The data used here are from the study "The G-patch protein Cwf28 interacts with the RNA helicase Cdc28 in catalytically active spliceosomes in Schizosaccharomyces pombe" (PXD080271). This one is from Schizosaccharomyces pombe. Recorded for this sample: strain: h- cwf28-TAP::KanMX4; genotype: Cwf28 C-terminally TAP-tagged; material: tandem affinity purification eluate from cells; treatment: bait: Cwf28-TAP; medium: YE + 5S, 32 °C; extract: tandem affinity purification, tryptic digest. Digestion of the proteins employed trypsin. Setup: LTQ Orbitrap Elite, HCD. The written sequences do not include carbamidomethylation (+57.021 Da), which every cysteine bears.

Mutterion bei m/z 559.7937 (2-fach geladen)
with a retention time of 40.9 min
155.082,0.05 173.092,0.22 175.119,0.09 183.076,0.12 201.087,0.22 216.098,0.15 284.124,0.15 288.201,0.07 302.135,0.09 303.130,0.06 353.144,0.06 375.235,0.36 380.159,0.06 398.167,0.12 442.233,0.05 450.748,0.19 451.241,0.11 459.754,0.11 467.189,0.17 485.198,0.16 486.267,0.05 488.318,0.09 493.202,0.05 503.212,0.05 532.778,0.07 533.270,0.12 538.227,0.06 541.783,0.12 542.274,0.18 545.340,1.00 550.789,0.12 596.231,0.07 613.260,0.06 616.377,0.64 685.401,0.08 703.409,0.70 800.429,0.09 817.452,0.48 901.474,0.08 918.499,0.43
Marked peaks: 175.119 y1 +R; 288.201 y2 +L; 375.235 y3 +S; 488.318 y4 +L; 545.340 y5 +G; 616.377 y6 +A; 703.409 y7 +S; 817.452 y8 +N; 918.499 y9 +T; 459.754 y9^2; 201.087 b2 +EA; 302.135 b3 +T; 503.212 b5 +NS; 685.401 y7-H2O; 800.429 y8-NH3; 901.474 y9-NH3; 450.748 y9-H2O^2; 451.241 y9-NH3^2; 486.267 y10-H2O^2; 183.076 b2-H2O; 284.124 b3-H2O; 398.167 b4-H2O; 485.198 b5-H2O; 613.260 b7-H2O; 173.092 a2; 550.789 precursor-H2O^2; 216.098 internal TN; 303.130 internal TNS
Plausible peptides:
1. EATNSAGLSLR (0.99)
Modified residues: none
Molecular formula: C45H79N15O18
Calculated monoisotopic mass: 1117.5728 Da
Share of listed intensity explained: 85%
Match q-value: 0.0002
From protein: RNA-binding post-transcriptional regulator cip2 (cip2, Q09868)